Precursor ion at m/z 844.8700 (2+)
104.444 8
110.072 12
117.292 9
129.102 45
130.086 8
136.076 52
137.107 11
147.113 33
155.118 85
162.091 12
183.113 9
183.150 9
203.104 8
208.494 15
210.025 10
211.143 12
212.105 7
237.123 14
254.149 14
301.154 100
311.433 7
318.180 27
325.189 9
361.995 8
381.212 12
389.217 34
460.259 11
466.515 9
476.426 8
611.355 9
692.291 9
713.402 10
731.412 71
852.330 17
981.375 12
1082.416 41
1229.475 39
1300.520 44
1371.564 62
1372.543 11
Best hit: [Delta:H(2)C(2)]-YKAAFTEC[Carbamidomethyl]C[Carbamidomethyl]QAADK
Confidence in the match: 0.60
Next best: other 0.40
Precursor neutral mass: 1687.725 Da
Matched peaks:
y1-18: 129.102
y1-17: 130.086
imm. Y: 136.076
y1: 147.113
a1: 162.091
b2-17: 301.154
b2: 318.180
b3: 389.217
b4: 460.259
y6: 692.291
y7: 852.330
y8: 981.375
y9: 1082.416
y10: 1229.475
y11: 1300.520
y12: 1371.564

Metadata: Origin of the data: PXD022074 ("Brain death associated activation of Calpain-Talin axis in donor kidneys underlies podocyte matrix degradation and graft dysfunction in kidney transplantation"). This one is from Homo sapiens. Sample details: run type: fraction series; material: kidney cortex biopsy, pooled; fraction: gel slice 11. Proteins were subjected to digestion with trypsin. Mass spectrometer used: Q Exactive HF.